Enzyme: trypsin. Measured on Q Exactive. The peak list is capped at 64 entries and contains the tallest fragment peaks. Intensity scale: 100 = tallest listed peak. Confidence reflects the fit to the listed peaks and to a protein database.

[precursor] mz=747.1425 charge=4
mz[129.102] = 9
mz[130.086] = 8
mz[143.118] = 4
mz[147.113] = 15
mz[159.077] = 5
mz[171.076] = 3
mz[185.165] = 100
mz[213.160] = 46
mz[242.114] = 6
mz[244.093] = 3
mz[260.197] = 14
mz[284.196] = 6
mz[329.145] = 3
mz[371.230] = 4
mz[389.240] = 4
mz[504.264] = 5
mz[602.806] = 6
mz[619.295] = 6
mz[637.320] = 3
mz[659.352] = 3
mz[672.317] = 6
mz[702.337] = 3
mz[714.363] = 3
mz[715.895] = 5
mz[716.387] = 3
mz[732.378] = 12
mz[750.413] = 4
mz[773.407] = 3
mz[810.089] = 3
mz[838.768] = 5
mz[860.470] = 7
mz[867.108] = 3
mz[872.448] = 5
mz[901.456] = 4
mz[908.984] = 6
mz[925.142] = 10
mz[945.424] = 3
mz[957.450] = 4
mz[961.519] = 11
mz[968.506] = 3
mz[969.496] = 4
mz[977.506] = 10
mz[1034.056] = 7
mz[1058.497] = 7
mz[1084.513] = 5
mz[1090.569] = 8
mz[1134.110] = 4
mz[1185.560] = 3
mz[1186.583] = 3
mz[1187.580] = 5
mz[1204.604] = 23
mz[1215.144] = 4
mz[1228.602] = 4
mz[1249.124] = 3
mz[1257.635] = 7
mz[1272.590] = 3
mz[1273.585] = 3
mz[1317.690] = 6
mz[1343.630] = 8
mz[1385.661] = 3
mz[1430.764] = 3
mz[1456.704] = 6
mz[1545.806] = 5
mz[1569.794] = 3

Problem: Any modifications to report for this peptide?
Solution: Yes; carbamidomethylation on C7.

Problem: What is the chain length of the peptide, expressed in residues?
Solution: 27 residues in total.

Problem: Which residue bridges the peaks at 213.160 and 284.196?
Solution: The step is 71.036; alanine (A) has residue mass 71.037 and matches it.

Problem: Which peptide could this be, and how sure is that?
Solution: LVASTSC(+57.02)SLLHTAVDLINETKLDDEIK [very high]

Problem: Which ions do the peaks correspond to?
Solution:
ion	m/z
y1	147.11
y2	260.20
y3	389.24
y4	504.26
y5	619.30
y6	732.38
y7	860.47
y8	961.52
y9	1090.57
y10	1204.60
y10^2+	602.81
y11	1317.69
y11^2+	659.35
y12	1430.76
y12^2+	715.90
y13	1545.81
y13^2+	773.41
y16^2+	908.98
y17^2+	977.51
y18^2+	1034.06
y20^2+	1134.11
y22^2+	1257.64
y22^3+	838.77
y23^3+	872.45
y24^3+	901.46
y25^3+	925.14
b2	213.16
b3	284.20
b4	371.23
y1-H2O	129.10
y1-NH3	130.09
y6-H2O	714.36
y10-H2O	1186.58
y10-NH3	1187.58
y17-H2O^2+	968.51
y22-NH3^2+	1249.12
a2	185.17
int AS	159.08
int NE	244.09